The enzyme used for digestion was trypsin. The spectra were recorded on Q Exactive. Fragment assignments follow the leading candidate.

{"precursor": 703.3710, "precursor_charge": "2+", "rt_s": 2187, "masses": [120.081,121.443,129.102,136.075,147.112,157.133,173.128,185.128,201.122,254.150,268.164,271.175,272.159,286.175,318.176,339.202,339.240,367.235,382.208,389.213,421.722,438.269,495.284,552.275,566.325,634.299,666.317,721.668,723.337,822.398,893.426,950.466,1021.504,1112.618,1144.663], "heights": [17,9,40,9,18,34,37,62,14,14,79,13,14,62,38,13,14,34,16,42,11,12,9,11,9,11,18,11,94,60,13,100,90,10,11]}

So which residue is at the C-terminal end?
Lysine, i.e. K.

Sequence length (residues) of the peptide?
Residue count: 16.

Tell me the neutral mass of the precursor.
Subtract 1.00728 from the m/z and multiply the result by 2: 1404.727 Da.

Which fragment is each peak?
147.112 [y1]; 318.176 [y3]; 389.213 [y4]; 552.275 [y5]; 666.317 [y7]; 723.337 [y8]; 950.466 [y11]; 1021.504 [y12]; 185.128 [b2]; 286.175 [b3]; 129.102 [y1-H2O]; 268.164 [b3-H2O]; 367.235 [b4-H2O]; 438.269 [b5-H2O]; 566.325 [b7-H2O]; 157.133 [a2]; 173.128 [internal TV-CO]; 201.122 [internal TV]; 254.150 [internal ATV-H2O]; 272.159 [internal ATV]; 136.075 [Y immonium]

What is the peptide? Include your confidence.
1. LATVAGAVGGGYAGNK	fairly high

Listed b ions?
b2 and b3.

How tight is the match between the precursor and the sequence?
The calculated m/z is 703.3753, so the error is -6.2 ppm.

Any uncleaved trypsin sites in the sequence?
None were missed.

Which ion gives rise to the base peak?
The peak at m/z 950.466 is y11: the last 11 residues (GAVGGGYAGNK), charge 1+.